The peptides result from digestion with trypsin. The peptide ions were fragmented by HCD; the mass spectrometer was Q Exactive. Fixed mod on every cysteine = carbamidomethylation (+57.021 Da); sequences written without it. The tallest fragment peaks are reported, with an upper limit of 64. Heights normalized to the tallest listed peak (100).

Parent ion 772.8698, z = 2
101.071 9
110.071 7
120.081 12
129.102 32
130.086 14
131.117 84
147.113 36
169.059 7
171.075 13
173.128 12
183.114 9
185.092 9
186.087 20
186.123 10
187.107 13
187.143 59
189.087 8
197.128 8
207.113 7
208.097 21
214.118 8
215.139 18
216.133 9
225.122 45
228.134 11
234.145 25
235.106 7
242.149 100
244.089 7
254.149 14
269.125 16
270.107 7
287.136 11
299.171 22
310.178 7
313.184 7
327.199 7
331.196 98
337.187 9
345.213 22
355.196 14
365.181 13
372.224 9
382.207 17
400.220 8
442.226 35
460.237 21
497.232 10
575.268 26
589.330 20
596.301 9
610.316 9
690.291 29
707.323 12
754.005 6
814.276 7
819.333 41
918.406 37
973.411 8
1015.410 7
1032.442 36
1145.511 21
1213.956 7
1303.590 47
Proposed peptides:
* IQGTLNVEDDEPSK | confident, 99%
Molecular formula: C64H105N17O27; Monoisotopic mass: 1543.7366 Da; Error: -7.5 ppm; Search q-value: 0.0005; Stretches of unproven order: I1-Q2
Ion assignments: 101.071 immonium Q; 129.102 y1-H2O; 130.086 y1-NH3; 147.113 y1; 185.092 internal PS; 186.087 internal QG; 186.123 internal NV-CO; 187.143 internal TL-CO; 197.128 internal TL-H2O; 214.118 internal NV; 215.139 internal TL; 216.133 y2-H2O; 225.122 b2-NH3; 228.134 internal LN; 234.145 y2; 242.149 b2; 269.125 internal QGT-H2O; 287.136 internal QGT; 299.171 b3; 313.184 y3-H2O; 327.199 internal LNV; 331.196 y3; 372.224 a4; 382.207 b4-H2O; 400.220 b4; 442.226 y4-H2O; 460.237 y4; 575.268 y5; 610.316 b6-NH3; 690.291 y6; 707.323 y13-H2O^2; 819.333 y7; 918.406 y8; 1015.410 y9-NH3; 1032.442 y9; 1145.511 y10; 1303.590 y12